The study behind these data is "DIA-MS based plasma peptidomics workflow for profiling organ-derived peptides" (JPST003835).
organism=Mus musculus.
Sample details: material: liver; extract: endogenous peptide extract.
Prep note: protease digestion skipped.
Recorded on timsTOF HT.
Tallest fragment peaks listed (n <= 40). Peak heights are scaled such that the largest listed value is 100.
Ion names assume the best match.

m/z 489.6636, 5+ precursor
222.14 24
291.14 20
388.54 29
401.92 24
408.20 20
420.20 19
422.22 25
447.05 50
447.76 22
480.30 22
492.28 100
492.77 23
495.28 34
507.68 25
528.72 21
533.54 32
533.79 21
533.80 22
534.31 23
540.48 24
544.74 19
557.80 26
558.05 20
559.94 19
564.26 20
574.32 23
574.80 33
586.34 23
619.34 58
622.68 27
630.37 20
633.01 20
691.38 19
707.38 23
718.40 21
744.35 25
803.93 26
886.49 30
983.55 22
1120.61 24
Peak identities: 619.34: y6, 718.40: y7, 886.49: y9, 983.55: y10, 492.28: y10²⁺, 1120.61: y11, 803.93: y16²⁺
Match: [Acetyl]-SSPPEGKLETKAGHPPAVKAGGMR
Confidence: high, 90%
Mods: acetylation on the N-terminus
Matched intensity: 26%
Bonds covered: 6 of 23
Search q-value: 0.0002
Residues the ladder does not order: S1-L8, E9-G13, P16-A17, K19-R24